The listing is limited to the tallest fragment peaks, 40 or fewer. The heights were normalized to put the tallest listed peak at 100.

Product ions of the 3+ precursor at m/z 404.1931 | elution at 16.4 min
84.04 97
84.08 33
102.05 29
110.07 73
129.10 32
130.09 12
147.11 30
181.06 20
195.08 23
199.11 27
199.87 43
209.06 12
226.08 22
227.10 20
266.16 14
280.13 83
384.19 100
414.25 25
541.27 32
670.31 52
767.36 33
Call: ENVTPEEQHK
Estimated probability: 90%
Error: -4.2 ppm
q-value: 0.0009
Measured neutral mass: 1209.557 Da
Peptide ends: one end was not made by the enzyme
Order not fixed by the main ion series: E1-T4, P5-H9
Annotated peaks:
m/z 384.19: y6²⁺
m/z 84.04: imm E-H2O
m/z 110.07: imm H
m/z 84.08: imm K-NH3
m/z 767.36: y6
m/z 129.10: y1-H2O
m/z 147.11: y1
m/z 102.05: a1
m/z 199.11: TP internal
m/z 226.08: b2-H2O
m/z 227.10: PE internal
m/z 266.16: y2-H2O
m/z 130.09: y1-NH3

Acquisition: Sample source (organism): Bos taurus. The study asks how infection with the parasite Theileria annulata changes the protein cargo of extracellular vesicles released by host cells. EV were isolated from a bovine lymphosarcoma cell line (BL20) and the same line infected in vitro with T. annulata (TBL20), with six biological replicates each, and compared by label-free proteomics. Digestion was done with trypsin. The experiment used Q Exactive as its mass spectrometer.